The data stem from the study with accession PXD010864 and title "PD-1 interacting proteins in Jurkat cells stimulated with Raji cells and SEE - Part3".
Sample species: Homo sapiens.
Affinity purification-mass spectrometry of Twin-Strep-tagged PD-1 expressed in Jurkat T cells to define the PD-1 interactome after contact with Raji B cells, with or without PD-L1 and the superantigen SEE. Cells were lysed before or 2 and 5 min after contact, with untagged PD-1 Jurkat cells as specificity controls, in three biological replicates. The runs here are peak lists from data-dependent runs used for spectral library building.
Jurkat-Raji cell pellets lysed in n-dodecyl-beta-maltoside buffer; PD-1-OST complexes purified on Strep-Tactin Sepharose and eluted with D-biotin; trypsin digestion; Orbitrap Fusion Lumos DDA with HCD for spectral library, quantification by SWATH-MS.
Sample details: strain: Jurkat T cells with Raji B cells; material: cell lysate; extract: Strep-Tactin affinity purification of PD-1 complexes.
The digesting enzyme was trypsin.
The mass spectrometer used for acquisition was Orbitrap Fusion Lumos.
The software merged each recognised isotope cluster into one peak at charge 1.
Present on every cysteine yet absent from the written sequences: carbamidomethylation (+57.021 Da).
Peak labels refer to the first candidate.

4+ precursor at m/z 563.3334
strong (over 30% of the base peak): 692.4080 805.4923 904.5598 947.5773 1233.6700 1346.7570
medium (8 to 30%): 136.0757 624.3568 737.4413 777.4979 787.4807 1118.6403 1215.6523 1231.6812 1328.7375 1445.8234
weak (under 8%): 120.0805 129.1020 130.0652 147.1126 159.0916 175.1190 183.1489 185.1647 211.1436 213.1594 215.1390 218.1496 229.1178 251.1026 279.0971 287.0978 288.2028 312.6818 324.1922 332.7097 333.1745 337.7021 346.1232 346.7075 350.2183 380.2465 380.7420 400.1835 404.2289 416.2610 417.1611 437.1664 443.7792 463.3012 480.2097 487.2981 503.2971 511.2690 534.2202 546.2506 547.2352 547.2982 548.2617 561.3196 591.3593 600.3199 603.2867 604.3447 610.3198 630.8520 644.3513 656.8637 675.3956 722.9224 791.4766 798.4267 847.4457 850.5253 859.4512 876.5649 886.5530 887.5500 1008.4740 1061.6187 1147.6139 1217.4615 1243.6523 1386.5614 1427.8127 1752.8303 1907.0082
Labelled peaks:
* 1346.7570 = y12
* 1233.6700 = y11
* 947.5773 = y8
* 805.4923 = b7
* 692.4080 = b6
* 904.5598 = b8
* 1118.6403 = y10
* 624.3568 = y5
* 787.4807 = b7-H2O
* 1445.8234 = y13
* 737.4413 = y6
* 777.4979 = a7
* 487.2981 = y4
* 1061.6187 = y9
* 591.3593 = b5
* 185.1647 = a2
* 346.7075 = b6 2+
* 350.2183 = b3
* 175.1190 = y1
* 850.5253 = y7
* 287.0978 = int(N(deam)GN)
* 463.3012 = b4
* 416.2610 = y3
* 183.1489 = int(PL-CO)
* 211.1436 = int(PL)
* 215.1390 = int(TL)
* 400.1835 = int(LN(deam)GN)
* 443.7792 = b8-H2O 2+
* 887.5500 = b8-H2O isotope
* 337.7021 = b6-H2O 2+
* 213.1594 = b2
* 886.5530 = b8-H2O
* 876.5649 = a8
* 229.1178 = int(LN(deam))
* 288.2028 = y2
* 312.6818 = y5 2+
Top candidate: LVHLQTLVLN(deam)GNPLLHAQLR
ID confidence: probable
Modified residues: deamidation on N10 | Molecular formula: C102H172N30O27 | Share of listed intensity explained: 78% | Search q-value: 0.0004 | Observed mass: 2249.304 Da | Residues the ladder does not order: L1-V2